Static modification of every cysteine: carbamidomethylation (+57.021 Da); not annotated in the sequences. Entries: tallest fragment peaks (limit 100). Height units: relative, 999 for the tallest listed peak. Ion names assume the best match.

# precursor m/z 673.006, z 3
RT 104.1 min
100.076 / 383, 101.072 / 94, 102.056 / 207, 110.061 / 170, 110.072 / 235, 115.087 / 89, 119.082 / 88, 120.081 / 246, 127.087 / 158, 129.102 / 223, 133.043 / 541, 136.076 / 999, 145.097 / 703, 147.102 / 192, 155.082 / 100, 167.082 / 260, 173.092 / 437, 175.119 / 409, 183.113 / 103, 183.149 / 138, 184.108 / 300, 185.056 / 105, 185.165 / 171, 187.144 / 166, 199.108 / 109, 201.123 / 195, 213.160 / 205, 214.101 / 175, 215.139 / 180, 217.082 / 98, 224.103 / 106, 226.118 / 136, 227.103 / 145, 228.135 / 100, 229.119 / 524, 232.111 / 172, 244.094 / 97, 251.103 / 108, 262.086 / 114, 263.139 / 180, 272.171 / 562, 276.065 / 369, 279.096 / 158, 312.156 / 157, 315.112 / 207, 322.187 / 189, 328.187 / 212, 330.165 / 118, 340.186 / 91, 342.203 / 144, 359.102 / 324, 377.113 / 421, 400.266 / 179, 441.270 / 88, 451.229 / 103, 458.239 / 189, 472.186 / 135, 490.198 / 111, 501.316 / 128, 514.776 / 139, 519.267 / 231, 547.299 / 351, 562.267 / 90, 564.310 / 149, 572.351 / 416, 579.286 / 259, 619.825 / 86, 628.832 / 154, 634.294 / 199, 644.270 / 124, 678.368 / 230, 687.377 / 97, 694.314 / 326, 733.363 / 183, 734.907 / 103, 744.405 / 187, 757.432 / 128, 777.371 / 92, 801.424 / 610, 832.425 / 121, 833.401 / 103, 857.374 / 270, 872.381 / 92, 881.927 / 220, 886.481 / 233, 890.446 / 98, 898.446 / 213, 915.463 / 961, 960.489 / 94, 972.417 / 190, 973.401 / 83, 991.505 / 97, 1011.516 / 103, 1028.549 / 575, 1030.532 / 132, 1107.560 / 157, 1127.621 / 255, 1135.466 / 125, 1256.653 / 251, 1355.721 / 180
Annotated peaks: {"915.463": "y9", "145.097": "a2", "801.424": "y8", "1028.549": "y10", "272.171": "y2", "133.043": "imm C(cam)", "173.092": "b2", "377.113": "TCD internal", "572.351": "y5", "175.119": "y1", "359.102": "TCD-H2O internal", "1127.621": "y11", "1256.653": "y12", "678.368": "y13++", "898.446": "y9-NH3", "328.187": "VEV internal", "315.112": "b3-H2O", "102.056": "imm E", "458.239": "y9++", "744.405": "y7", "1355.721": "y13", "400.266": "y3", "312.156": "DTI-H2O internal", "628.832": "y12++", "564.310": "y11++", "342.203": "IVE internal", "514.776": "y10++", "501.316": "y4", "644.270": "b6-H2O", "330.165": "DTI internal", "490.198": "CDTI internal", "734.907": "y14++", "1011.516": "y10-NH3", "155.082": "b2-H2O", "244.094": "GDA internal", "687.377": "y6", "872.381": "b8-H2O", "441.270": "IVEV internal", "619.825": "y12-H2O++"}
Candidate: ATCDTIVEVLNGGDATKPR
P(correct): 99%
Formula: C83H141N25O31S; Calculated monoisotopic mass: 2015.9946 Da; Matched intensity: 47%; Bonds covered: 15 of 18; Observed mass: 2015.996 Da

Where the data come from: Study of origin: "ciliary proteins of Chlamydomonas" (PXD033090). Organism of origin: Chlamydomonas reinhardtii. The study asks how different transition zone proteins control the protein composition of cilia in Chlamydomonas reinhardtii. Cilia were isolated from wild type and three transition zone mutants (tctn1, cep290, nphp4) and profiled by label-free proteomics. Recorded for this sample: strain: 21gr (CC-1690, mt+); genotype: wild type; material: cilia. The digest was prepared with trypsin. For these measurements the instrument was Q Exactive HF and fragmentation was done by HCD.